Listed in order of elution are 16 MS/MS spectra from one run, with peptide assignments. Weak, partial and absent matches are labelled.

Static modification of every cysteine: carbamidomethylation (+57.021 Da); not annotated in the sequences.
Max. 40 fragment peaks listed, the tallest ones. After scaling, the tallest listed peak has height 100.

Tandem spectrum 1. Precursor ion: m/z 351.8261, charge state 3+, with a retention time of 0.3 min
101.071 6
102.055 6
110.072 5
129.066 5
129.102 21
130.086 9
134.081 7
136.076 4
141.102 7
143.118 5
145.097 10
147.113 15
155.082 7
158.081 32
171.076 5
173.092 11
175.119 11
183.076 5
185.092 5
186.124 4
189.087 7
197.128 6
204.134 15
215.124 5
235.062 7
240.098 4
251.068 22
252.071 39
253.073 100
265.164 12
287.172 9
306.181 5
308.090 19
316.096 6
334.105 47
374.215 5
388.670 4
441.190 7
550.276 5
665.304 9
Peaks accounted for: y1 +R (175.12), y4 +SCK (550.28), y5 +D (665.30), y7²⁺ +SE (441.19), b2 +TA (173.09), y6-H2O²⁺ (388.67), b2-H2O (155.08), a2 (145.10), immonium E (102.06)
Ranked matches:
  TASEDSCKR - 0.90
PTMs: only the fixed ones; Molecular formula: C39H68N14O18S; Bond coverage: 4 of 8; Observed mass: 1052.456 Da; Residues whose order the peaks leave open: T1-A2, S3-E4, S6-K8

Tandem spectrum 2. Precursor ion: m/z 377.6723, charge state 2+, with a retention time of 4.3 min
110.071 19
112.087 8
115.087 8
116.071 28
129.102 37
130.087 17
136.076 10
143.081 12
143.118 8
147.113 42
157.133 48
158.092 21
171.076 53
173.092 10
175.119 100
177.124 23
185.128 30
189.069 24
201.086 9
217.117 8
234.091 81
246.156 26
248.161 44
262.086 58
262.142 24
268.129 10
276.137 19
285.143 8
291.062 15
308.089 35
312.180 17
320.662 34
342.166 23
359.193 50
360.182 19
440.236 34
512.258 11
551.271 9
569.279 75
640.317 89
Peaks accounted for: y1 +K (147.11), y1-H2O (129.10), y1-NH3 (130.09), immonium Y (136.08)
Ranked matches:
  TGDGNYK - 0.60
Observed mass: 753.330 Da

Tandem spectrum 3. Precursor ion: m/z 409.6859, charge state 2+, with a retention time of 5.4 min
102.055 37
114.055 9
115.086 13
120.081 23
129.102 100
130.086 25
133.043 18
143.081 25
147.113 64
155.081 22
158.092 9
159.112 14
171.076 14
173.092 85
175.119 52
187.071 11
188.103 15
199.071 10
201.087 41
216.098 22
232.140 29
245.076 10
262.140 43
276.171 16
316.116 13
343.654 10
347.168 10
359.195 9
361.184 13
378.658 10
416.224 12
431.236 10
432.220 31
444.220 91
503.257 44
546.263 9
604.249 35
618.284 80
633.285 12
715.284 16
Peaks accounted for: y1 +R (175.12), y2 +G (232.14), y3 +E (361.18), y4 +A (432.22), y5 +A (503.26), y6 +D (618.28), b2 +AE (201.09), b3 +D (316.12), y1-NH3 (158.09), a2 (173.09), immonium E (102.06)
Ranked matches:
  AEDAAEGR - 0.99
PTMs: none; Molecular formula: C31H51N11O15; Bond coverage: 6 of 7; Observed mass: 817.357 Da; Residues whose order the peaks leave open: A1-E2

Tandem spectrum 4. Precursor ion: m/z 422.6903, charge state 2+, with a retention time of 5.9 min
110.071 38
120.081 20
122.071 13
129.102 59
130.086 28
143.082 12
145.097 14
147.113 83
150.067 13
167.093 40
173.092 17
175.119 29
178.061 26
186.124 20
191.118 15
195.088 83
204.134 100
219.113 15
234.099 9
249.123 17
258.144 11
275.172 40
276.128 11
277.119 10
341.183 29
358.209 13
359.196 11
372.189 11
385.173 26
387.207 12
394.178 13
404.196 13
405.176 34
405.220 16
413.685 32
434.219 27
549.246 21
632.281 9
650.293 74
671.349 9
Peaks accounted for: y1 +R (175.12), y3 +CV (434.22), y4 +D (549.25), y5 +T (650.29), y6²⁺ +H (394.18), b2 +GH (195.09), y5-H2O (632.28), y6-H2O²⁺ (385.17), a2 (167.09), prec-H2O²⁺ (413.69), immonium H (110.07)
Ranked matches:
  GHTDCVR - 0.99
PTMs: only the fixed ones; Molecular formula: C32H53N13O12S; Bond coverage: 5 of 6; Observed mass: 843.366 Da; Residues whose order the peaks leave open: C5-V6

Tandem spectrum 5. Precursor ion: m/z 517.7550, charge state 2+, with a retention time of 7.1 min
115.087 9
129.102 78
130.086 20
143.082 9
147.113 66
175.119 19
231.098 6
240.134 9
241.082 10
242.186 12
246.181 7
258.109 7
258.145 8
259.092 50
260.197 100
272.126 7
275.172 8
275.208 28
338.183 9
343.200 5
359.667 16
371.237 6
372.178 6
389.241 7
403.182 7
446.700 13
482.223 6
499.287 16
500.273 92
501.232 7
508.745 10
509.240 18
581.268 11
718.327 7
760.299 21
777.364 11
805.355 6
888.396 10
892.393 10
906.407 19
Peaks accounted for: -
Ranked matches: unidentified
Observed mass: 1033.495 Da

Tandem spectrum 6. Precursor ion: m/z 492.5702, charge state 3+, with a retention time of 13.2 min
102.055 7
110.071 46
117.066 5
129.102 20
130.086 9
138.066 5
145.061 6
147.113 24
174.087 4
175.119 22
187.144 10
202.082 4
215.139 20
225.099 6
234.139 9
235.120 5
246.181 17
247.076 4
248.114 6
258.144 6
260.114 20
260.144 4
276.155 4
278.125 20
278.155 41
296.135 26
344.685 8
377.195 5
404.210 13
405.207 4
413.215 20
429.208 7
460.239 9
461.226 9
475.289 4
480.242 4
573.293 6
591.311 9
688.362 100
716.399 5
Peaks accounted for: y1 +K (147.11), y4 +PES (460.24), y7 +GAK (716.40), y9²⁺ +DQ (480.24), y11²⁺ +SV (573.29), b2 +NS (202.08), y1-H2O (129.10), y1-NH3 (130.09), a2 (174.09), immonium E (102.06)
Ranked matches:
  NSESVDQGAKPESK - 0.90
PTMs: none; Molecular formula: C59H98N18O26; Bond coverage: 6 of 13; Observed mass: 1474.689 Da; Residues whose order the peaks leave open: N1-S2, S4-V5, D6-Q7, G8-K10, P11-S13

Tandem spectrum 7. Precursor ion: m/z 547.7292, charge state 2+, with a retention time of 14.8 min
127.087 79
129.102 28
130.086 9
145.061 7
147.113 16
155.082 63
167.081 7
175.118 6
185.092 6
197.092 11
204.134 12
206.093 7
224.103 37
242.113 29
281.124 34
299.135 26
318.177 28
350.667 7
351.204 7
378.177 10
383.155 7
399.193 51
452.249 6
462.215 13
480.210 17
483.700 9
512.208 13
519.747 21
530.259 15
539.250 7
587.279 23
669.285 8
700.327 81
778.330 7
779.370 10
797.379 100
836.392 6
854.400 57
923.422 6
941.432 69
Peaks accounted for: y1 +K (147.11), y2 +G (204.13), y3 +F (351.20), y4 +T (452.25), y8²⁺ (483.70), y9²⁺ +G (512.21), y1-H2O (129.10), y1-NH3 (130.09)
Ranked matches:
  AGGCCHTFGK - 0.90
PTMs: only the fixed ones; Molecular formula: C44H67N15O14S2; Bond coverage: 6 of 9; Observed mass: 1093.444 Da; Residues whose order the peaks leave open: G3-H6

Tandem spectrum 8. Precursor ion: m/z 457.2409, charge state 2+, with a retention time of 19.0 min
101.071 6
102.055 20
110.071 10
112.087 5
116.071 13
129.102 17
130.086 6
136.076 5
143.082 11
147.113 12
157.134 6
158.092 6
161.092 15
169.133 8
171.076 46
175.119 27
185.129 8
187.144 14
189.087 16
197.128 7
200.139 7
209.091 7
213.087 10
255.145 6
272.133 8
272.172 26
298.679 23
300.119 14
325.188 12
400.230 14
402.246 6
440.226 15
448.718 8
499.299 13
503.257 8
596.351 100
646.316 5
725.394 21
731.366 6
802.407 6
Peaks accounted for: y1 +R (175.12), y2 +P (272.17), y3 +Q (400.23), y4 +V (499.30), y5 +P (596.35), y5²⁺ (298.68), y6 +E (725.39), b2 +ST (189.09), y1-NH3 (158.09), y2-NH3 (255.15), b2-H2O (171.08), b3-H2O (300.12), a2 (161.09), PV-CO internal (169.13), PV internal (197.13), PVQ internal (325.19), immonium Q (101.07), immonium E (102.06), immonium R-NH3 (112.09)
Ranked matches:
  STEPVQPR - 0.99
PTMs: none; Molecular formula: C38H64N12O14; Bond coverage: 6 of 7; Observed mass: 912.467 Da; Residues whose order the peaks leave open: S1-T2

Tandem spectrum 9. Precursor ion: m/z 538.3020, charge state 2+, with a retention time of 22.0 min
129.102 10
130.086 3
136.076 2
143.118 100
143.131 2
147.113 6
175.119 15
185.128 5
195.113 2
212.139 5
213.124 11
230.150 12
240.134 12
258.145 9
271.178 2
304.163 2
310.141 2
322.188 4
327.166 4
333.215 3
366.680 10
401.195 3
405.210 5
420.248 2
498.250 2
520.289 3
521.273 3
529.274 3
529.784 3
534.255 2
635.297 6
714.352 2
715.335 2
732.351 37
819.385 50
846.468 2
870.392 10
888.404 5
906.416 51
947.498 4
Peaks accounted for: y1 +K (147.11), y3 +SV (333.22), y8 (846.47), y9 +T (947.50), b2 +KT (230.15), y1-H2O (129.10), y1-NH3 (130.09), b2-H2O (212.14), b2-NH3 (213.12), prec-NH3²⁺ (529.78)
Ranked matches:
  KTEVVADSVK - 0.90
PTMs: none; Molecular formula: C46H82N12O17; Bond coverage: 4 of 9; Observed mass: 1074.589 Da; Residues whose order the peaks leave open: E3-D7, S8-V9

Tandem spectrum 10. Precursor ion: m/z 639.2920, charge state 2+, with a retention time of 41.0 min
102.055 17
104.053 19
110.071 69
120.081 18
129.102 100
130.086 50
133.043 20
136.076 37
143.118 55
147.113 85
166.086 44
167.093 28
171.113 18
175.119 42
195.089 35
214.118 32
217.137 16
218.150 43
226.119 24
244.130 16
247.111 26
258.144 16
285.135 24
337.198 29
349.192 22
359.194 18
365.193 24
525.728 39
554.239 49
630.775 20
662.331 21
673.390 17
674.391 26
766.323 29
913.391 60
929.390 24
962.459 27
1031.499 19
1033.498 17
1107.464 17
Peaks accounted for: y1 +K (147.11), y2 +A (218.15), y3 +M (349.19), y6 +CQE (766.32), y7 +F (913.39), y8²⁺ +H (525.73), y9 +G (1107.46), y9²⁺ (554.24), b2 +GI (171.11), b4 +GH (365.19), b8 (929.39), y1-H2O (129.10), y1-NH3 (130.09), a2 (143.12), a4 (337.20), prec-NH3²⁺ (630.78), GH-CO internal (167.09), GH internal (195.09), HF internal (285.14), immonium E (102.06), immonium M (104.05), immonium H (110.07), immonium F (120.08), immonium C(cam) (133.04)
Ranked matches:
  GIGHFCQEMAK - 0.99
PTMs: only the fixed ones; Molecular formula: C54H84N16O16S2; Bond coverage: 7 of 10; Observed mass: 1276.569 Da; Residues whose order the peaks leave open: G1-I2, C6-E8

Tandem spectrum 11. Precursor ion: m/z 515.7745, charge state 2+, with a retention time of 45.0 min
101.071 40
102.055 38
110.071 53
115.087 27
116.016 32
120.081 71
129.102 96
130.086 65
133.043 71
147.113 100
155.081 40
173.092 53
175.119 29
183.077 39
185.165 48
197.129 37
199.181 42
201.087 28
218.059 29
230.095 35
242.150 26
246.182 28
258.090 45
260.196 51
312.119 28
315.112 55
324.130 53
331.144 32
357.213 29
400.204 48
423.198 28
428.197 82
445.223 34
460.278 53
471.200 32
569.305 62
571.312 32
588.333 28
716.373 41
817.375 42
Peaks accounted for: y1 +K (147.11), b2 +EA (201.09), y1-H2O (129.10), y1-NH3 (130.09), y5-H2O (571.31), b2-H2O (183.08), a1 (102.06), a2 (173.09), immonium Q (101.07)
Ranked matches:
  EALQAELEK - 0.60
Observed mass: 1029.534 Da

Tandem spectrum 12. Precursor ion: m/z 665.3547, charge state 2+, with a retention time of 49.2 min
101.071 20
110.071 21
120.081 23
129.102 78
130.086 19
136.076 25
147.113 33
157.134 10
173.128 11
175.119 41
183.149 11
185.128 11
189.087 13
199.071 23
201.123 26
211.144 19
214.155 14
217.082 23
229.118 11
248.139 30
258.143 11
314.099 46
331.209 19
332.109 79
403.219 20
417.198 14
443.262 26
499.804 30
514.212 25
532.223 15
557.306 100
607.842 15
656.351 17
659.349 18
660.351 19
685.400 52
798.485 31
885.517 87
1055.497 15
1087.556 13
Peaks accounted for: y1 +R (175.12), y3 +GV (331.21), y5 +PE (557.31), y6 +K (685.40), y7 +I (798.49), y8 +S (885.52), y8²⁺ (443.26), y9²⁺ +I (499.80), y11²⁺ +TD (607.84), b2 +DT (217.08), b3 +D (332.11), b5 +IS (532.22), b2-H2O (199.07), b3-H2O (314.10), b5-H2O (514.21), a2 (189.09), prec-H2O²⁺ (656.35), IS-CO internal (173.13), IS internal (201.12), DI internal (229.12), TDIS internal (417.20)
Ranked matches:
  DTDISIKPEGVR - 0.99
PTMs: none; Molecular formula: C56H96N16O21; Bond coverage: 9 of 11; Observed mass: 1328.695 Da; Residues whose order the peaks leave open: P8-E9, G10-V11

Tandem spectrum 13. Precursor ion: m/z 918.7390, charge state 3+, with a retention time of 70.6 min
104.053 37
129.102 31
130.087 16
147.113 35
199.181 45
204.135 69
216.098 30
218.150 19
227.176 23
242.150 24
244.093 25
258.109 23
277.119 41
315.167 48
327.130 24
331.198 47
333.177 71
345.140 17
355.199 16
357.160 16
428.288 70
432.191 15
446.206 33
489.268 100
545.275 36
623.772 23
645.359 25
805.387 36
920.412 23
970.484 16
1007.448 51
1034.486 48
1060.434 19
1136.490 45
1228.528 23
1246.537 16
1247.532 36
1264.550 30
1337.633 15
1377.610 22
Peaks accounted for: y1 +K (147.11), y2 +G (204.14), y3 +E (333.18), y5 +GV (489.27), y7 +GV (645.36), y8 +C (805.39), y9 +D (920.41), y10 +S (1007.45), y11 +E (1136.49), y12 +Q (1264.55), b4 (446.21), b5 +V (545.28), b11 (1060.43), b13 +VS (1246.54), y1-H2O (129.10), y1-NH3 (130.09), y3-H2O (315.17), y12-NH3 (1247.53), y12-H2O²⁺ (623.77), b3-H2O (357.16), b13-H2O (1228.53), prec²⁺ (1377.61), IQ internal (242.15), QE internal (258.11), QES-H2O internal (327.13), QES internal (345.14), TCAV internal (432.19), immonium M (104.05)
Ranked matches:
  LTCAVGDGGNDVSMIQESDCGVGVEGK - 0.99
PTMs: only the fixed ones; Molecular formula: C109H180N32O45S3; Bond coverage: 14 of 26; Observed mass: 2753.195 Da; Residues whose order the peaks leave open: L1-A4, G6-D11, V12-S13, M14-I15, G21-V22, G23-V24

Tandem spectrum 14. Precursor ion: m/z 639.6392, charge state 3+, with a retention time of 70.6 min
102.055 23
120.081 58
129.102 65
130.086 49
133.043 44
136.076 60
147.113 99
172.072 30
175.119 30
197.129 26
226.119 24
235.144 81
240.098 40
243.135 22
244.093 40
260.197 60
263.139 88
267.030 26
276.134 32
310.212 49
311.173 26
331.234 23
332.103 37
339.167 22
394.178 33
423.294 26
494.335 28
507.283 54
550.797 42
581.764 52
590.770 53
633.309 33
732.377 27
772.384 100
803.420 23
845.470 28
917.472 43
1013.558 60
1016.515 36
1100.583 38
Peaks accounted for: y1 +R (175.12), y7 (845.47), y9 +PA (1013.56), y9²⁺ (507.28), y10 +S (1100.58), y10²⁺ (550.80), b2 +NG (172.07), b3 +C (332.10), GGE internal (244.09), immonium E (102.06), immonium F (120.08), immonium C(cam) (133.04)
Ranked matches:
  NGCGGEIESPASSFHVLR - 0.90
PTMs: only the fixed ones; Molecular formula: C80H125N25O28S; Bond coverage: 6 of 17; Observed mass: 1915.896 Da; Residues whose order the peaks leave open: N1-G2, G4-E8, P10-A11, S12-L17

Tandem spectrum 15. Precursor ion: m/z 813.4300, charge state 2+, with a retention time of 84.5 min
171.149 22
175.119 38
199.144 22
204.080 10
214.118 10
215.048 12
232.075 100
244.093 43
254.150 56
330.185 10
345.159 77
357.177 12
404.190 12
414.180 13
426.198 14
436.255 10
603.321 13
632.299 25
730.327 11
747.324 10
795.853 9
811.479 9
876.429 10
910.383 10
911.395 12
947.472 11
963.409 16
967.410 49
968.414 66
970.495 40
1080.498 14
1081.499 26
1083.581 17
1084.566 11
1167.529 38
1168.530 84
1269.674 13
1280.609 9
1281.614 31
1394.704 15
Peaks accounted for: y1 +R (175.12), y8 (970.50), y9 +L (1083.58), y11 +SV (1269.67), b2 +DQ (244.09), b3 +I (357.18), b4-H2O (426.20)
Ranked matches:
  DQISVLPNEQDLVR - 0.90
PTMs: none; Molecular formula: C69H116N20O25; Bond coverage: 5 of 13; Observed mass: 1624.845 Da; Residues whose order the peaks leave open: D1-Q2, S4-V5, P7-V13
Apparently also in the isolation window: ACLISLGYDVENDR (2+, m/z 812.89): b2 (232.08), b3 (345.16), y3 (404.19), y5 (632.30), y6 (747.32), y8 (967.41), y9 (1080.50), y10 (1167.53), y11 (1280.61)

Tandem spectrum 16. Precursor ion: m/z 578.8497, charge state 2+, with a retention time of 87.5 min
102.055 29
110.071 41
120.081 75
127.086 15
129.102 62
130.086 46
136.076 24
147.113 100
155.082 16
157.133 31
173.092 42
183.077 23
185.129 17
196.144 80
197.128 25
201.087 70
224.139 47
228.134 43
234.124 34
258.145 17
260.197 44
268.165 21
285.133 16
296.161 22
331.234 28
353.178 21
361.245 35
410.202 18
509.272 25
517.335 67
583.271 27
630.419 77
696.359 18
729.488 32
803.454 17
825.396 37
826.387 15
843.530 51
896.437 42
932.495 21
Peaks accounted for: y1 +K (147.11), y2 +L (260.20), y3 +T (361.25), y5 +GV (517.34), y6 +I (630.42), y7 +V (729.49), y8 +N (843.53), b2 +EA (201.09), y1-H2O (129.10), y1-NH3 (130.09), b2-H2O (183.08), b3-H2O (296.16), b4-H2O (410.20), b5-H2O (509.27), a1 (102.06), a2 (173.09), AI-CO internal (157.13), AI internal (185.13), IN internal (228.13), GVT internal (258.15)
Ranked matches:
  EAINVIGVTLK - 0.99
PTMs: none; Molecular formula: C52H93N13O16; Bond coverage: 8 of 10; Observed mass: 1155.685 Da; Residues whose order the peaks leave open: E1-A2, G7-V8

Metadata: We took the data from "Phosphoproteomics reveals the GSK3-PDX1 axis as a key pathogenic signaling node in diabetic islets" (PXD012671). Species in the dataset: Homo sapiens and Mus musculus. Proteins were subjected to digestion with trypsin. How were the spectra acquired? On Q Exactive, using HCD.